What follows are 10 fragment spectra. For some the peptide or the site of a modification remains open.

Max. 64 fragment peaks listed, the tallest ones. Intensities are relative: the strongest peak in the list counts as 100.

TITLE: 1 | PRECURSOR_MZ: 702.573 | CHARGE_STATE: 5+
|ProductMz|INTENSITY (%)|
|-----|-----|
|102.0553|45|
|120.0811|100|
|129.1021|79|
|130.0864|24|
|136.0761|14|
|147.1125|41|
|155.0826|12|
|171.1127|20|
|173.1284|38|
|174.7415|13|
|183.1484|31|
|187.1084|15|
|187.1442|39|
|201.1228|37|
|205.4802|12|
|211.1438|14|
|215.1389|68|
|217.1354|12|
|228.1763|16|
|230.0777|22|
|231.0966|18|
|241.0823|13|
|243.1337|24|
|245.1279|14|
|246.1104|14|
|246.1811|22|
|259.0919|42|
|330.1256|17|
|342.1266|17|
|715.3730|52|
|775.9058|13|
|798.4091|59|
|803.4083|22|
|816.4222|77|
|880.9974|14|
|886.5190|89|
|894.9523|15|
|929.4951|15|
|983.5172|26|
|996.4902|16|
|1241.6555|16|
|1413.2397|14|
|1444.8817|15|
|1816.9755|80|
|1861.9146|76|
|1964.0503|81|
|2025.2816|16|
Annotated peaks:
- y1+, 147.1125
- y2+, 246.1811
- y8+, 886.5190
- y17+, 1816.9755
- y18+, 1964.0503
- b2+, 230.0777
- b6+, 715.3730
- b7+, 816.4222
- b8+, 929.4951
- y1-H2O+, 129.1021
- y1-NH3+, 130.0864
- y4-NH3++, 215.1389
- b7-H2O+, 798.4091
- internal GP, 155.0826
- internal SL-CO, 173.1284
- internal PL-CO, 183.1484
- internal SL, 201.1228
- internal PL, 211.1438
- internal TE, 231.0966
- internal EE-H2O, 241.0823
- internal LE, 243.1337
- internal PF, 245.1279
- internal EE, 259.0919
- internal EEA, 330.1256
- imm. E, 102.0553
- imm. F, 120.0811
Rank 1: NDKPFITLEEASSLFGPLTHGRPDPLTESIVK (90%)
Chemical formula: C158H250N40O50; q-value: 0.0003; Residues whose order the peaks leave open: N1-D2, K3-I6, E9-L14, G16-D24, P25-I30

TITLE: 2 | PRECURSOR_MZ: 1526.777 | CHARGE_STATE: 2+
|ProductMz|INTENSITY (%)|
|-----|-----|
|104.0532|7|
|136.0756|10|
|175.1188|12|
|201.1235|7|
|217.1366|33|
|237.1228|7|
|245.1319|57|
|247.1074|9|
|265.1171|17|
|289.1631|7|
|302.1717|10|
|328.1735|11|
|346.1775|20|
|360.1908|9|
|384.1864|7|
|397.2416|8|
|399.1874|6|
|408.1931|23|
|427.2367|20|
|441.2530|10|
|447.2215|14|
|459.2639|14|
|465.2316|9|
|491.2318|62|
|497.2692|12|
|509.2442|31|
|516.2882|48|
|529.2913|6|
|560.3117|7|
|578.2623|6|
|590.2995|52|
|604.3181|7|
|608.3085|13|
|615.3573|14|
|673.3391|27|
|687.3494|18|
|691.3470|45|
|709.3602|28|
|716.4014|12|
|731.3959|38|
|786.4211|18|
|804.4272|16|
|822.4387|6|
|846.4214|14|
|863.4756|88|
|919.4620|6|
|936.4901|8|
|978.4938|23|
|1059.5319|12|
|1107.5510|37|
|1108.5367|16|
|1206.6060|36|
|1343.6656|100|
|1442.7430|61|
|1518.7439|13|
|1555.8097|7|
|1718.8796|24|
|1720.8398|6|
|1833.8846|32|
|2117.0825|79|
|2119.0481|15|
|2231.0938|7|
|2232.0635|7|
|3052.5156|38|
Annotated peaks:
- y1+, 175.1188
- y2+, 289.1631
- y4+, 459.2639
- y5+, 516.2882
- y6+, 615.3573
- y7+, 716.4014
- y8+, 863.4756
- y9+, 978.4938
- y10+, 1107.5510
- y11+, 1206.6060
- y12+, 1343.6656
- y13+, 1442.7430
- y14+, 1555.8097
- y15+, 1718.8796
- y16+, 1833.8846
- y19+, 2117.0825
- y20+, 2231.0938
- b2+, 245.1319
- b3+, 408.1931
- b4+, 509.2442
- b5+, 608.3085
- b6+, 709.3602
- b7+, 822.4387
- b8+, 936.4901
- y4-H2O+, 441.2530
- b4-H2O+, 491.2318
- b5-H2O+, 590.2995
- b6-H2O+, 691.3470
- b7-H2O+, 804.4272
- b8-NH3+, 919.4620
- a2+, 217.1366
- internal TV, 201.1235
- internal YT-CO, 237.1228
- internal YT-H2O, 247.1074
- internal YT, 265.1171
- internal TVT, 302.1717
- internal PSVD, 399.1874
- internal YTVT, 465.2316
- imm. M, 104.0532
- imm. Y, 136.0756
Rank 1: MIYTVTLNPSVDYIVHVEDFTVGGLNR (99%)
Chemical formula: C138H214N34O42S; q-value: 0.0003; Residues whose order the peaks leave open: M1-I2, P9-V11, G24-L25

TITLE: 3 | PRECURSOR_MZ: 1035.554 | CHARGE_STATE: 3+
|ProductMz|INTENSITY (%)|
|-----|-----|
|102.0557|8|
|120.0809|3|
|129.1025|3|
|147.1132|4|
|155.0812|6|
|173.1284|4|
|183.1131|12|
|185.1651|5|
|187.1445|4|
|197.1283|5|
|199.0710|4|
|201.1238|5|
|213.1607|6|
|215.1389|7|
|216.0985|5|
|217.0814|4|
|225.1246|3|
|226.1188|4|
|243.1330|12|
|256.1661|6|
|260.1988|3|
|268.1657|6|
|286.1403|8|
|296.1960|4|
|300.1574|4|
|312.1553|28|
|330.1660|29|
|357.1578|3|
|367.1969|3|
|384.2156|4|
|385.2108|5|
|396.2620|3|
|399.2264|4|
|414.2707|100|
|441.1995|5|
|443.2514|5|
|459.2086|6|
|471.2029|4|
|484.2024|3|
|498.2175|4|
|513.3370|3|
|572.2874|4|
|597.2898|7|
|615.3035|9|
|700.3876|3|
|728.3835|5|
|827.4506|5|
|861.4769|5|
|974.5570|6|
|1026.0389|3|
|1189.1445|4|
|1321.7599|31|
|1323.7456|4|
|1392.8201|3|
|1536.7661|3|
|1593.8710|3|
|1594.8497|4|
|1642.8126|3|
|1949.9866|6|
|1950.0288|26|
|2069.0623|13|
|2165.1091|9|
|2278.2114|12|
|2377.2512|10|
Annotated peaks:
- y1+, 147.1132
- y2+, 260.1988
- y4+, 414.2707
- y5+, 513.3370
- y8+, 861.4769
- y9+, 974.5570
- y12+, 1321.7599
- y13+, 1392.8201
- y15+, 1593.8710
- y18+, 1950.0288
- y19++, 1026.0389
- y20+, 2165.1091
- y21+, 2278.2114
- y22+, 2377.2512
- y22++, 1189.1445
- b2+, 201.1238
- b3+, 330.1660
- b4+, 443.2514
- b5+, 572.2874
- b7+, 728.3835
- b8+, 827.4506
- y1-H2O+, 129.1025
- y4-H2O+, 396.2620
- b2-H2O+, 183.1131
- b3-H2O+, 312.1553
- a2+, 173.1284
- a7+, 700.3876
- internal PG, 155.0812
- internal VI-CO, 185.1651
- internal VP, 197.1283
- internal SE-H2O, 199.0710
- internal VI, 213.1607
- internal EI-CO, 215.1389
- internal NT, 216.0985
- internal SE, 217.0814
- internal EI-H2O, 225.1246
- internal PQ, 226.1188
- internal EI, 243.1330
- internal GVV, 256.1661
- internal PGI, 268.1657
- internal EGV, 286.1403
- internal IEG, 300.1574
- internal PQM, 357.1578
- internal EGVV, 385.2108
- internal IEGV, 399.2264
- internal SEIE, 459.2086
- internal PQMN, 471.2029
- imm. E, 102.0557
- imm. F, 120.0809
Rank 1: LSEIEGVVINTPQMNSAPHIINFSVPGIK (99%)
Chemical formula: C139H226N36O42S; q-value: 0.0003; Residues whose order the peaks leave open: L1-S2, G6-V7, P12-M14, N15-S16, P18-I20, N22-S24, P26-G27

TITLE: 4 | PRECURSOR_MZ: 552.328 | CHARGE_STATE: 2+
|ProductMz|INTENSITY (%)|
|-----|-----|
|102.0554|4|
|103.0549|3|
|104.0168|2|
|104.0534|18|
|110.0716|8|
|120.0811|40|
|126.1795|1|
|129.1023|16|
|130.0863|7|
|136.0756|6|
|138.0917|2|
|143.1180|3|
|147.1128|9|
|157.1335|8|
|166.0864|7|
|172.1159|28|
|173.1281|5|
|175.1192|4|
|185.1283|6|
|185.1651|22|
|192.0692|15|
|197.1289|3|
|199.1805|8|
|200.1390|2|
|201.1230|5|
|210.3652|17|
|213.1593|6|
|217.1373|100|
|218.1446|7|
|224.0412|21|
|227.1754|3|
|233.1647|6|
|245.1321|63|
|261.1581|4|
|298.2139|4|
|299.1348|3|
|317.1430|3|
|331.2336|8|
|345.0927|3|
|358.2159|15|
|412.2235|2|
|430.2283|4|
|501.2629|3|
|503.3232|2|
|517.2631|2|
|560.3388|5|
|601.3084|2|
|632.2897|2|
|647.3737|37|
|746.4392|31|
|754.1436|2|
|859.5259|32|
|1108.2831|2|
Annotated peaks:
- y1+, 147.1128
- y3+, 331.2336
- y5+, 503.3232
- y6+, 560.3388
- y7+, 647.3737
- y8+, 746.4392
- y9+, 859.5259
- b2+, 245.1321
- b3+, 358.2159
- y1-H2O+, 129.1023
- y1-NH3+, 130.0863
- y2-H2O+, 200.1390
- y2-NH3+, 201.1230
- a2+, 217.1373
- internal AL-CO, 157.1335
- internal AL, 185.1283
- internal LV-CO, 185.1651
- internal LL-CO, 199.1805
- internal LV, 213.1593
- internal LL, 227.1754
- internal SGTA, 317.1430
- imm. M, 104.0534
Rank 1: MLLVSGTALAK (99%)
Chemical formula: C49H90N12O14S; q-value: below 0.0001; Residues whose order the peaks leave open: M1-L2, T7-A8, L9-A10

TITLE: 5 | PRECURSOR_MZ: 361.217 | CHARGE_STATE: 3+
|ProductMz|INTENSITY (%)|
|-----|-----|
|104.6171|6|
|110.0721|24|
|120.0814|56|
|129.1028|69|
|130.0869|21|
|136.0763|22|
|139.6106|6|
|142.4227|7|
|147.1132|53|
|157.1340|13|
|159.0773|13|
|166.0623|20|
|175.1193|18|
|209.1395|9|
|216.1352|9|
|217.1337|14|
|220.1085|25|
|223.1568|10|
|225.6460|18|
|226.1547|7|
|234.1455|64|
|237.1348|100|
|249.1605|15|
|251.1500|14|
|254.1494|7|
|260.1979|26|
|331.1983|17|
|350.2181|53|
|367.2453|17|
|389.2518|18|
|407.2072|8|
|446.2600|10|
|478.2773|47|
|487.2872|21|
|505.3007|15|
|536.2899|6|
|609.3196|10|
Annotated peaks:
- y1+, 147.1132
- y2+, 234.1455
- y5+, 505.3007
- b2+, 237.1348
- b3+, 350.2181
- b4+, 478.2773
- y1-H2O+, 129.1028
- y1-NH3+, 130.0869
- y2-H2O+, 216.1352
- y5-H2O+, 487.2872
- a2+, 209.1395
- internal GT, 159.0773
- internal HI-CO, 223.1568
- internal HI, 251.1500
- imm. H, 110.0721
Rank 1: VHIQVGTLSK (99%)
Chemical formula: C48H84N14O14; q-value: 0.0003; Residues whose order the peaks leave open: V1-H2, G6-L8

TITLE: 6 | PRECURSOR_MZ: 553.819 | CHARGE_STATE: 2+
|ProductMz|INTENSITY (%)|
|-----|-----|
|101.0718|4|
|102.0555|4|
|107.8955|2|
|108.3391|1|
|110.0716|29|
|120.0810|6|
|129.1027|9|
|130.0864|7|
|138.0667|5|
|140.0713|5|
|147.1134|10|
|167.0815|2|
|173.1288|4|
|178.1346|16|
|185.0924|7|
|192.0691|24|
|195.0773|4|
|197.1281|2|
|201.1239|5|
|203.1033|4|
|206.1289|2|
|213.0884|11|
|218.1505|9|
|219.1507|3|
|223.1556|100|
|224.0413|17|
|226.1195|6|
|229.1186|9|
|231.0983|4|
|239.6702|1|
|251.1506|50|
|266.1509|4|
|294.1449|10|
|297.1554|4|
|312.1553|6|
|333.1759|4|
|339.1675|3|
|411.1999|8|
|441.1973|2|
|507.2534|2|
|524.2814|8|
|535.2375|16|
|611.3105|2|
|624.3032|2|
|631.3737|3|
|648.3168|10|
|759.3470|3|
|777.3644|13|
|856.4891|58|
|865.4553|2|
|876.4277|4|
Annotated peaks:
- y1+, 147.1134
- y6+, 631.3737
- y8+, 856.4891
- b2+, 251.1506
- y1-H2O+, 129.1027
- y1-NH3+, 130.0864
- a2+, 223.1556
- internal IS-CO, 173.1288
- internal IS, 201.1239
- internal PQ, 226.1195
- internal PQA, 297.1554
- internal PQAN, 411.1999
- internal PQANI, 524.2814
- internal PQANIS, 611.3105
- imm. Q, 101.0718
- imm. H, 110.0716
Rank 1: HIPQANISVK (90%)
Chemical formula: C49H83N15O14; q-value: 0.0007; Residues whose order the peaks leave open: H1-I2, P3-Q4, A5-V9

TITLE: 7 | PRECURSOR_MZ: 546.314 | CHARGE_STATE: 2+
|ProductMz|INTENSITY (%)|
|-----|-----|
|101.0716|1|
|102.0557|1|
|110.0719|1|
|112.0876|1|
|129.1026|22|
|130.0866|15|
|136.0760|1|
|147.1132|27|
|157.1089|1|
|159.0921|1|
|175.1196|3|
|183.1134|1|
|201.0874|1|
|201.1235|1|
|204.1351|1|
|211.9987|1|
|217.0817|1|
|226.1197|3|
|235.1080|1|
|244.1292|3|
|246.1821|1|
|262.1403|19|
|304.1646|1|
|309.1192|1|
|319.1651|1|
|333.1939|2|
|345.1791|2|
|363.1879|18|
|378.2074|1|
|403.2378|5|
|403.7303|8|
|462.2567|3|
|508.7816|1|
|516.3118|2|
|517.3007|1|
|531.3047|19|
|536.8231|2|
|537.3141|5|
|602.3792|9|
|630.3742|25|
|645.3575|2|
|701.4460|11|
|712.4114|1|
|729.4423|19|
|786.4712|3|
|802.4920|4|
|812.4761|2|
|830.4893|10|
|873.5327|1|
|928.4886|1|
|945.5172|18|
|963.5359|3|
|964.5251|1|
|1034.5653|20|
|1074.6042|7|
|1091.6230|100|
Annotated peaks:
- y1+, 147.1132
- y2+, 262.1403
- y3+, 363.1879
- y4+, 462.2567
- b4+, 531.3047
- b5+, 630.3742
- b6+, 729.4423
- b7+, 830.4893
- b8+, 945.5172
- y1-H2O+, 129.1026
- y1-NH3+, 130.0866
- y2-H2O+, 244.1292
- y3-H2O+, 345.1791
- b6-NH3+, 712.4114
- b7-H2O+, 812.4761
- b8-NH3+, 928.4886
- a5+, 602.3792
- a6+, 701.4460
- a7+, 802.4920
- precursor-H2O++, 537.3141
- precursor+, 1091.6230
- internal VT-H2O, 183.1134
- internal VT, 201.1235
- internal TD, 217.0817
- imm. Q, 101.0716
- imm. R-NH3, 112.0876
Rank 1: RFVQVVTDK (99%)
Chemical formula: C49H82N14O14; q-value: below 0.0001; Residues whose order the peaks leave open: R1-Q4

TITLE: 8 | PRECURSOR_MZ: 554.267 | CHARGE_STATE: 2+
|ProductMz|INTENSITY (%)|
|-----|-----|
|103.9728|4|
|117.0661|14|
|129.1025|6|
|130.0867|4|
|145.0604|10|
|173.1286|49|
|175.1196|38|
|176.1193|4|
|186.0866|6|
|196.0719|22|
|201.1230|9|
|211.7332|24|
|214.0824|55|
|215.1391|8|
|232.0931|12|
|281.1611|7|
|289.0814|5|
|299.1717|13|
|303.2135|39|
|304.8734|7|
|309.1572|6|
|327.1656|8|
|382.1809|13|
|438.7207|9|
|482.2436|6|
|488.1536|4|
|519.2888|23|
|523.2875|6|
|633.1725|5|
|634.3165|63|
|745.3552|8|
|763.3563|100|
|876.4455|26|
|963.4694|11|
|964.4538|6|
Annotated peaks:
- y1+, 175.1196
- y2+, 303.2135
- y4+, 519.2888
- y5+, 634.3165
- y6+, 763.3563
- y6++, 382.1809
- y7+, 876.4455
- y7++, 438.7207
- y8+, 963.4694
- y8++, 482.2436
- b2+, 145.0604
- b3+, 232.0931
- y6-H2O+, 745.3552
- b3-H2O+, 214.0824
- b4-H2O+, 327.1656
- a2+, 117.0661
- internal SL-CO, 173.1286
- internal SL, 201.1230
Rank 1: GSSLEDSEKR (99%)
Chemical formula: C43H74N14O20; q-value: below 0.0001; Residues whose order the peaks leave open: G1-S2, S7-E8

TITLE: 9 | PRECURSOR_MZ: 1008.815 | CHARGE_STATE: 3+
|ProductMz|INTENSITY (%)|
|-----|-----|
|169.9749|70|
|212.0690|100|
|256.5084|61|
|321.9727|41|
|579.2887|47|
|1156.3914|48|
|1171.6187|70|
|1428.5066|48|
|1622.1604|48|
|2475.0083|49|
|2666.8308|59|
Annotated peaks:
- y11+, 1171.6187
- b6+, 579.2887
Rank 1: HIAAGEPINPNDDTSASYPENVTQLAGSR (60%)

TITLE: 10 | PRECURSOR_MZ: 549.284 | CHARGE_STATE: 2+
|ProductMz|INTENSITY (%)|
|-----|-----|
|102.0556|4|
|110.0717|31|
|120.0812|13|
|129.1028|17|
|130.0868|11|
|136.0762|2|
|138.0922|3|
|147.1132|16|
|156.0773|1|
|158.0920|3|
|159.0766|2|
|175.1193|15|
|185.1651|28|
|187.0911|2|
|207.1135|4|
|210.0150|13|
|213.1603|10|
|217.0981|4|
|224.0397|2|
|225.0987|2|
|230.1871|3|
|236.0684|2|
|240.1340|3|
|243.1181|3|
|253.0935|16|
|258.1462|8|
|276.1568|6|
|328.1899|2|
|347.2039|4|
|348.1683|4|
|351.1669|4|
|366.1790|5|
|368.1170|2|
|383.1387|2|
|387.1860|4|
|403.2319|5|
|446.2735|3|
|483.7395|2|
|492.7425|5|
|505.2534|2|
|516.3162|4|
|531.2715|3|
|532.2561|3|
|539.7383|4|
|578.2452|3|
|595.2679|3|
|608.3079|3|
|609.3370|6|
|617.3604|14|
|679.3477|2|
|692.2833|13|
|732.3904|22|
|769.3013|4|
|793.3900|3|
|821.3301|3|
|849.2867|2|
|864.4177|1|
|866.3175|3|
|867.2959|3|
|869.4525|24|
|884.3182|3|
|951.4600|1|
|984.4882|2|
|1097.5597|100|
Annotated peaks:
- y1+, 175.1193
- y3+, 403.2319
- y4+, 516.3162
- y5+, 617.3604
- y6+, 732.3904
- y7+, 869.4525
- y8+, 984.4882
- y8++, 492.7425
- b3+, 366.1790
- b6++, 348.1683
- y1-NH3+, 158.0920
- y8-H2O++, 483.7395
- precursor+, 1097.5597
- imm. E, 102.0556
- imm. H, 110.0717
Rank 1: LDHDTIVER (99%)
Chemical formula: C46H76N14O17; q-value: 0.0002; Residues whose order the peaks leave open: V7-E8

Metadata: Species: Bacillus subtilis subsp. subtilis str. 168. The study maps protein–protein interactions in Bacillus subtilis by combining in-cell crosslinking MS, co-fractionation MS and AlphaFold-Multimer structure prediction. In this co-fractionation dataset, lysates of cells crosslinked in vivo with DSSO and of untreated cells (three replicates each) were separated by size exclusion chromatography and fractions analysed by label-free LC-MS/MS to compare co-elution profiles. The peptides come from proteins digested with trypsin. The mass spectrometer used for acquisition was Q Exactive.